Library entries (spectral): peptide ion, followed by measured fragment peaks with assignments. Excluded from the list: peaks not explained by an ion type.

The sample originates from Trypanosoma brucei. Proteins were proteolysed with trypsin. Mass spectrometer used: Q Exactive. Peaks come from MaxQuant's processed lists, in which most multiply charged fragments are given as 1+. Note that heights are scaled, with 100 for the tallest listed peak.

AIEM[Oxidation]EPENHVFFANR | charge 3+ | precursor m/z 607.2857
102.056 : 18 = immonium E
110.072 : 21 = immonium H
120.081 : 16 = immonium F
157.134 : 89 = a2
175.119 : 24 = y1
185.129 : 24 = b2
360.200 : 8 = y3
507.268 : 15 = y4
654.337 : 50 = y5
753.406 : 23 = y6
890.463 : 12 = y7
1004.499 : 8 = y8
1213.581 : 18 = y10-NH3
1230.603 : 100 = y10
1341.636 : 24 = y11-H2O
Reliability: secure, 99%

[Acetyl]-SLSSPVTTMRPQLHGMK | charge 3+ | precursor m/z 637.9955
110.072 : 5 = immonium H
129.103 : 2 = y1-H2O
130.050 : 2 = b1
130.086 : 2 = y1-NH3
147.113 : 4 = y1
157.097 : 1 = internal SP-CO
169.134 : 8 = internal PV-CO
173.129 : 3 = internal LS-CO
183.113 : 6 = internal LS-H2O
185.093 : 2 = internal SP
195.088 : 2 = internal HG
197.129 : 6 = internal PV
201.124 : 2 = internal LS
225.123 : 24 = b2-H2O
243.134 : 8 = b2
266.149 : 2 = internal SPV-H2O
278.153 : 3 = y2
284.159 : 2 = internal SPV
302.172 : 2 = a3
312.156 : 21 = b3-H2O
330.166 : 3 = b3
335.175 : 15 = y3
371.193 : 2 = internal SSPV
399.187 : 6 = b4-H2O
472.235 : 8 = y4
585.316 : 1 = y5
686.366 : 2 = internal PVTTMR
810.428 : 6 = y7
966.524 : 1 = y8
1097.568 : 4 = y9
1198.617 : 5 = y10
1281.649 : 3 = y11-H2O
1299.666 : 36 = y11
1398.734 : 13 = y12
1477.771 : 10 = y13-H2O
1495.787 : 100 = y13
1564.798 : 5 = y14-H2O
1582.820 : 40 = y14
1651.835 : 6 = y15-H2O
1669.852 : 57 = y15
Reliability: secure, 99%